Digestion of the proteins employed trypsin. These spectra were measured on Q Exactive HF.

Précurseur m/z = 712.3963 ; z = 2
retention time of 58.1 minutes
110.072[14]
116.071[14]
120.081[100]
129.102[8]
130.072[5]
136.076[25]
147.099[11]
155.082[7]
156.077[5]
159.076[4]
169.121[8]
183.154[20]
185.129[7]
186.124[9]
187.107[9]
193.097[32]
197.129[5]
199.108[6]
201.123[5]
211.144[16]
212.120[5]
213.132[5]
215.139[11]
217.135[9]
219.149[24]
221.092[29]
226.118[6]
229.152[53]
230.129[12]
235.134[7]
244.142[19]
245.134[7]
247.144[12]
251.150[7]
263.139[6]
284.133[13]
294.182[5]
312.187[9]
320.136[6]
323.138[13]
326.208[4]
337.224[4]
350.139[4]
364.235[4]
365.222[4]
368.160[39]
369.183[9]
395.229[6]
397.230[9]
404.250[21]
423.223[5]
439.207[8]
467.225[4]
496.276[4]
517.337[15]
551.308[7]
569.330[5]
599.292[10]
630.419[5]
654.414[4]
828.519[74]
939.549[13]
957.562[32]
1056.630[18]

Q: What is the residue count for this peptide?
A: A total of 13 residues.

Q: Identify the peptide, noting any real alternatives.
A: {"GYFVEPTIISGLK": 0.99}

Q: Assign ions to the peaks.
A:
  120.081 immonium F
  828.519 y8
  368.160 b3
  193.097 a2
  957.562 y9
  221.092 b2
  136.076 immonium Y
  219.149 int(FV-CO)
  404.250 y4
  1056.630 y10
  517.337 y5
  939.549 y9-H2O
  247.144 int(FV)
  215.139 int(TI)
  129.102 y1-H2O
  199.108 int(PT)
  630.419 y6
  197.129 int(TI-H2O)
  201.123 int(IS)
  569.330 int(PTIISG)
  467.225 b4